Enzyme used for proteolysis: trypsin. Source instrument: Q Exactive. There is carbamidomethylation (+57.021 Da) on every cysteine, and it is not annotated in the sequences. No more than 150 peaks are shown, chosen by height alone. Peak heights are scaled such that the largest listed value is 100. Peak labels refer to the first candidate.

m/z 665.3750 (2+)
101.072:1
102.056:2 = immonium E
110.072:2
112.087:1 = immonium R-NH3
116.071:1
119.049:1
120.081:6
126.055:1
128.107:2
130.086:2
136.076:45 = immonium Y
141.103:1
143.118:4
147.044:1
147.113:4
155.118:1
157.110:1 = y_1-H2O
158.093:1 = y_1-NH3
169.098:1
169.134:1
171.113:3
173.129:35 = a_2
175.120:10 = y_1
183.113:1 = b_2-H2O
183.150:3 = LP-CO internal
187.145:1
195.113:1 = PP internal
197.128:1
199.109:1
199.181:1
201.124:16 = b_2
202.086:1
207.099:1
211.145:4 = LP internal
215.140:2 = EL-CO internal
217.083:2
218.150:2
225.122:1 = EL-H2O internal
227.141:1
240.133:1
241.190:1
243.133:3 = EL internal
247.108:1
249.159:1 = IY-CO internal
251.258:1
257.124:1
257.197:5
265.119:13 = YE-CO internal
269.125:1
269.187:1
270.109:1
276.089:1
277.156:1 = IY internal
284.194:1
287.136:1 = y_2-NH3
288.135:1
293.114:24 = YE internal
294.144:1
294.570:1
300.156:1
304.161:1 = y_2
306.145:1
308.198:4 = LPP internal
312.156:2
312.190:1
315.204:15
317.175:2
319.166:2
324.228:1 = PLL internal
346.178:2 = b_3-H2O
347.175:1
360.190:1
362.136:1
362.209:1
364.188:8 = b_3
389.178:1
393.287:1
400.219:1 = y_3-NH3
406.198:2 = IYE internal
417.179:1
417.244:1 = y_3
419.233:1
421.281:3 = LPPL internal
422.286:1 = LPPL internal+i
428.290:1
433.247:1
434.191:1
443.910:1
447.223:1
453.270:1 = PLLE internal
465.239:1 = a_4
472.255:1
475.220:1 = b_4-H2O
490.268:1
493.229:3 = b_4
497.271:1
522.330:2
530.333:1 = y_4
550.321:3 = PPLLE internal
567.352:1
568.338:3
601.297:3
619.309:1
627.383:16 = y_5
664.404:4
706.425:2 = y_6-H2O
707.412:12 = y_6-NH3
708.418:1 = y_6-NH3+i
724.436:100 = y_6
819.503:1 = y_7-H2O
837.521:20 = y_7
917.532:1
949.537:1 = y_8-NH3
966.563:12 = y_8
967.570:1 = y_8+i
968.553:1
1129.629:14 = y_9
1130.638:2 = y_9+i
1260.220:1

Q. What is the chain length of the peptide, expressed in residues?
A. The peptide is 11 residues long.

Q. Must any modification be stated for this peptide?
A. Modifications to report: none.

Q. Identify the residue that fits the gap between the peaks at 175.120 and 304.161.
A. That is a gap of 129.041, so it matches glutamate (E) (residue mass 129.043).

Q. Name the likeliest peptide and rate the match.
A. SIYELPPLLER
Estimated confidence: very high, 99%

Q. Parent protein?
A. Pyrimidine 5'-nucleotidase (HMPREF9195_00820, A0AA87TF82, Treponema medium), residues 204 to 214.

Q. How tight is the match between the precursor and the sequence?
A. Expected m/z 665.3743; deviation +1.1 ppm.

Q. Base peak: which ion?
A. m/z 724.436 represents y_6, namely the last 6 residues (PPLLER), charge 1+.

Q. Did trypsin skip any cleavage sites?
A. No missed sites.